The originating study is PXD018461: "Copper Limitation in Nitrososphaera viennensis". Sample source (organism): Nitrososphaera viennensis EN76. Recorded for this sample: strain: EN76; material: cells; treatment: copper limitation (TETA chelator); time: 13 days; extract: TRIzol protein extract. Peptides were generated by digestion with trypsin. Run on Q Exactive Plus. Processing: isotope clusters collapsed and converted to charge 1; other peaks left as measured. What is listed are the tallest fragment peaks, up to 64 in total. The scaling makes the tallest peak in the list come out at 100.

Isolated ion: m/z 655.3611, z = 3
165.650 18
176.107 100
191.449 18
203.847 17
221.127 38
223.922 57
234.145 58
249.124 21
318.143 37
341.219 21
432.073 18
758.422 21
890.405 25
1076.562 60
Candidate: FTSIIGGLVDIIERTDSK [60%]
Fragment assignments: y9+ at 1076.562, y2+ at 234.145, a2+ at 221.127, b3-H2O+ at 318.143, int(IIGG) at 341.219, y14++ at 758.422, b2+ at 249.124